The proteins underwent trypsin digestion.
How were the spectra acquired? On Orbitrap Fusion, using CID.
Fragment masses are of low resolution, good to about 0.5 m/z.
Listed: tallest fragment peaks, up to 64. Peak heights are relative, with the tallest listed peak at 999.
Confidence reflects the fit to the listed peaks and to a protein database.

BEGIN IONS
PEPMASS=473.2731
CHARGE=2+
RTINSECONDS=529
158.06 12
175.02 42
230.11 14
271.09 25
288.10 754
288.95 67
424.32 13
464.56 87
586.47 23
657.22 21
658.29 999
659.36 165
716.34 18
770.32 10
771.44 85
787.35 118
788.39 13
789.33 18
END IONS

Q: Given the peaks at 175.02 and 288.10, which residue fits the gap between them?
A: Subtraction gives 113.08, which matches the residue mass of leucine or isoleucine (L/I) (113.08).

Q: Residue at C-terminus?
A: Arginine (R)

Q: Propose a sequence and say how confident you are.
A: (+229.16)-GAANDLR
Probability: 95%

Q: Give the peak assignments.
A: y1 (175.02) | y2-NH3 (271.09) | y2 (288.10) | parent-H2O++ (464.56) | b5 (658.29) | b6 (771.44)

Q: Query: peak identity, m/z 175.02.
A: The annotation at m/z 175.02 is y1, which stands for the last residue (R), charge 1+.